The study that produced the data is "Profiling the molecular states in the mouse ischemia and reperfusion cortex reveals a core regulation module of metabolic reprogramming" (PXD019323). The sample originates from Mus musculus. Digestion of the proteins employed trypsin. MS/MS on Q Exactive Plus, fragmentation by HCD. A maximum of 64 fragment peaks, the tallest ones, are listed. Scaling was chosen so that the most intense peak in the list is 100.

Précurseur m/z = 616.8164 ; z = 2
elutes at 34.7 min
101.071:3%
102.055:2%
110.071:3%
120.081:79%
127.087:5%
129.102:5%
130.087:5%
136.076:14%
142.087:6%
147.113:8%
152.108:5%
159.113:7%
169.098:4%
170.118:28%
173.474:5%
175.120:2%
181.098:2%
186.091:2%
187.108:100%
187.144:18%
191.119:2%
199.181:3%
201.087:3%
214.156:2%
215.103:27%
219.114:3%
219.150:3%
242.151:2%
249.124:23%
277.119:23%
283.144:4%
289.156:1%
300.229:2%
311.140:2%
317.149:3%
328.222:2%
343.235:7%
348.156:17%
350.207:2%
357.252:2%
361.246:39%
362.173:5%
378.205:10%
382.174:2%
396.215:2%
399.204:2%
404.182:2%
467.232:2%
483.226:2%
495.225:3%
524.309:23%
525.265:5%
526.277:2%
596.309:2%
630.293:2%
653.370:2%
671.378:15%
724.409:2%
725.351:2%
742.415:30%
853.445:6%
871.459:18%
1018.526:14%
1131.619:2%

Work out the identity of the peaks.
187.11 = a2, 120.08 = immonium F, 361.25 = y2, 742.42 = y5, 215.10 = b2, 249.12 = int FE-CO, 277.12 = int FE, 524.31 = y3, 871.46 = y6, 348.16 = int FEA, 671.38 = y4, 1018.53 = y7, 136.08 = immonium Y, 378.21 = int YK[hydroxyisobutyryl], 147.11 = y1, 343.24 = y2-H2O, 853.45 = y6-H2O, 362.17 = b3, 129.10 = y1-H2O, 130.09 = y1-NH3, 283.14 = int FY-CO, 201.09 = int EA, 219.11 = int AF, 495.23 = int FEAF, 191.12 = int AF-CO, 350.21 = int YK[hydroxyisobutyryl]-CO, 596.31 = int AFYK[hydroxyisobutyryl], 382.17 = int AFY, 653.37 = y4-H2O, 102.06 = immonium E, 311.14 = int FY

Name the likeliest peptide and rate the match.
DVFEAFYK[hydroxyisobutyryl]K
Est. probability: 90%

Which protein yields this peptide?
Cullin-4A (Cul4a, Q3TCH7), residues 447 to 455; the same sequence is also encoded elsewhere (other genes: 1).

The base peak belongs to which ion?
The m/z 187.108 peak is a2, meaning the first 2 residues (DV), charge 1+, minus CO.